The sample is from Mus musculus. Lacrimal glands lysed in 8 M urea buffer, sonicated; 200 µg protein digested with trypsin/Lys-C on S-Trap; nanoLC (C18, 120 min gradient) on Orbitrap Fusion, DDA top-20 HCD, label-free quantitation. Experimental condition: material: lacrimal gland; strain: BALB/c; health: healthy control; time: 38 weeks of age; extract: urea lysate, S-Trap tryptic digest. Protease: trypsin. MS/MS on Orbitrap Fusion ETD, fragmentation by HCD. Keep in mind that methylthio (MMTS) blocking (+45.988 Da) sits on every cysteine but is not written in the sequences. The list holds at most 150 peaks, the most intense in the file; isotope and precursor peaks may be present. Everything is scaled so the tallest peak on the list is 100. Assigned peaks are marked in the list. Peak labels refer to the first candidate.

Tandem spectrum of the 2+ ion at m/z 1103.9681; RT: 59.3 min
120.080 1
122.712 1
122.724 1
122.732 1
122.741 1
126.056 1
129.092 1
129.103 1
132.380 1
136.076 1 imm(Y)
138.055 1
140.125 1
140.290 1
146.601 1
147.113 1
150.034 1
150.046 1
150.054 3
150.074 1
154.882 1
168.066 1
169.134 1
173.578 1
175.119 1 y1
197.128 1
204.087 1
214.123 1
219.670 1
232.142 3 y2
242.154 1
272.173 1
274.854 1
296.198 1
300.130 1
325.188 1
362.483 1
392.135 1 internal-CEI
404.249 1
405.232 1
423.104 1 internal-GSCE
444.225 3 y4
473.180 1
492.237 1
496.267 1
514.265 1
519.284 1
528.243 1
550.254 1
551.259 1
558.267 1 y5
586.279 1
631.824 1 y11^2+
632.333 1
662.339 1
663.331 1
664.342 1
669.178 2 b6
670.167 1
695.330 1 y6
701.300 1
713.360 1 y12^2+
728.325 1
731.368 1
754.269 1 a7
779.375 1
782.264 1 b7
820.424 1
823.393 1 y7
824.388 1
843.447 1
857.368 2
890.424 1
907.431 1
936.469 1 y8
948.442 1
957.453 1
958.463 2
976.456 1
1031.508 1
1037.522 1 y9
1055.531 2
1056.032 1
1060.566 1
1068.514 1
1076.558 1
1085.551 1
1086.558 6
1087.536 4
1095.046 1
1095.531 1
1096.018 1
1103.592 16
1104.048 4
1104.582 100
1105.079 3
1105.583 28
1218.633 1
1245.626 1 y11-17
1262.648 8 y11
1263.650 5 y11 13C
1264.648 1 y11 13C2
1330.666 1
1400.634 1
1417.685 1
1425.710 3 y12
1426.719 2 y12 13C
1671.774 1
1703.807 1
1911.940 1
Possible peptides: {"DMGSCEIYPQTIQHNPN[Deamidated]GR": "firm, 99%"}
Explained intensity: 16% | Cleavages seen: 11 of 18 | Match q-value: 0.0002 | From protein: Coatomer subunit beta' (Copb2, O55029) | Residues: 347-365 | Species: Mus musculus | Precursor neutral mass: 2205.922 Da